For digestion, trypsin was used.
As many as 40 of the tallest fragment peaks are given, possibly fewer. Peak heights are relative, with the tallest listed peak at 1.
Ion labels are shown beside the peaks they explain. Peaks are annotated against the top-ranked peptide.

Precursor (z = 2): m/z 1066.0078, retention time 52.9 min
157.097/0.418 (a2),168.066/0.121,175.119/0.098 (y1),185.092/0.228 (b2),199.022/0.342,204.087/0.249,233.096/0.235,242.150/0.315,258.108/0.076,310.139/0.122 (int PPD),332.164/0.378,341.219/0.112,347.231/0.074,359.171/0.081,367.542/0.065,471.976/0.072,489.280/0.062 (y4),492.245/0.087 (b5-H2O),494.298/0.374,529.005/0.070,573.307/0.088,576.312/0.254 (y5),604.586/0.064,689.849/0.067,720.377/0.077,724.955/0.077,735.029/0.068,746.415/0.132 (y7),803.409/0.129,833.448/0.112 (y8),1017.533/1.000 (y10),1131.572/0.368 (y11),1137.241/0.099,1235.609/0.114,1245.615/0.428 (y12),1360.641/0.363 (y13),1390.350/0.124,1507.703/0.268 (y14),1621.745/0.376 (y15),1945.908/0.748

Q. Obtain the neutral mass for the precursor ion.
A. (m/z − 1.00728) × 2 = 2130.001 Da.

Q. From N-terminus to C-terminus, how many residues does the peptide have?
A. It contains 20 residues.

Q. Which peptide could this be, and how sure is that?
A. {"SPPDLNFDNNPSSGISSNLR": "99%"}

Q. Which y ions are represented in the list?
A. y1, y4, y5, y7, y8, y10, y11, y12, y13, y14 and y15.

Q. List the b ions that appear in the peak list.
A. b2.